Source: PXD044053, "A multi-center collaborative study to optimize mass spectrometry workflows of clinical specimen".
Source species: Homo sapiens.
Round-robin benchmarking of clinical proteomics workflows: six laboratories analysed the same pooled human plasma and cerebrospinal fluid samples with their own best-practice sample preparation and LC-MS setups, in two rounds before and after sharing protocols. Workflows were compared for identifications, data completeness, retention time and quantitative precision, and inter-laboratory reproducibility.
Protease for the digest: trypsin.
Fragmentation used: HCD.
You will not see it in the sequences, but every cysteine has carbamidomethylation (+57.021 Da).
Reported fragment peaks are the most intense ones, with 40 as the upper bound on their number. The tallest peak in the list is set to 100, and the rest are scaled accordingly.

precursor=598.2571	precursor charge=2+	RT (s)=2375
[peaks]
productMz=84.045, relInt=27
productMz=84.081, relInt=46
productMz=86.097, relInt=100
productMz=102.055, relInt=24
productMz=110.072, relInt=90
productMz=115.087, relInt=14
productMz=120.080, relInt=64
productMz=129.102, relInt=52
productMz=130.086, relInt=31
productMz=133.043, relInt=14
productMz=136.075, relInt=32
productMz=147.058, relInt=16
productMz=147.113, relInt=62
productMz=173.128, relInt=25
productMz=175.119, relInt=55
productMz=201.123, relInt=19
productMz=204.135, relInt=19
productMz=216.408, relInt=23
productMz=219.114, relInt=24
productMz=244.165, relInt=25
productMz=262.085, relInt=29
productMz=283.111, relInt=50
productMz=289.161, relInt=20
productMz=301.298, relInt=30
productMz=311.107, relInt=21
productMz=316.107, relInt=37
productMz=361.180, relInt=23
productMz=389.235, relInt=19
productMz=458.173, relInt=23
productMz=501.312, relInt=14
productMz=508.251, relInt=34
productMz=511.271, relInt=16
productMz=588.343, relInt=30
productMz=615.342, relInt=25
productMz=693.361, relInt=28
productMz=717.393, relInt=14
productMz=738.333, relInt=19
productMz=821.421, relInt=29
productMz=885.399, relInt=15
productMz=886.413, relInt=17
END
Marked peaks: no assignments
Candidate: none found
Observed mass: 1194.500 Da